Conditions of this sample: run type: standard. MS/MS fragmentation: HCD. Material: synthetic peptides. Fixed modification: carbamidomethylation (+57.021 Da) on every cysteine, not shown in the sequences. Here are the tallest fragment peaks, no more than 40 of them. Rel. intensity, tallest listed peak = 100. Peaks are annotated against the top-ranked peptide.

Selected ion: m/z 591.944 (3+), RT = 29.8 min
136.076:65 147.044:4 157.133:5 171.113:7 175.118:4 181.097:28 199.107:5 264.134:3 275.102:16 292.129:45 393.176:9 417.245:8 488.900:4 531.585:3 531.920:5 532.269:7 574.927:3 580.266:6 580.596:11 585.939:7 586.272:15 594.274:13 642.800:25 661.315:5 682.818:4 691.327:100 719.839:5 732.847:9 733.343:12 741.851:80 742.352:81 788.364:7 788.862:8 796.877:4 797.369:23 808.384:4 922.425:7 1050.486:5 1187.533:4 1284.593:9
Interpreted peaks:
175.118,y1
417.245,y3
532.269,y4
661.315,y5
808.384,y6
922.425,y7
1050.486,y8
1187.533,y9
594.274,y9^2
1284.593,y10
642.800,y10^2
691.327,y11^2
741.851,y12^2
292.129,b2
393.176,b3
682.818,y11-NH3^2
732.847,y12-H2O^2
733.343,y12-NH3^2
796.877,y13-H2O^2
797.369,y13-NH3^2
275.102,b2-NH3
264.134,a2
585.939,precursor-H2O^3
586.272,precursor-NH3^3
171.113,internal TP-CO
181.097,internal TP-H2O
199.107,internal TP
136.076,Y immonium
742.352,y12^2 isotope
Proposed sequence: YQTPPHQNFEDLER
Probability: 0.99
Close rivals: none close
Mods: none; Theoretical neutral mass: 1772.8118 Da; Share of listed intensity explained: 91%; Bonds covered: 11 of 13; Observed mass: 1772.810 Da; Order not fixed by the main ion series: Y1-Q2, L12-E13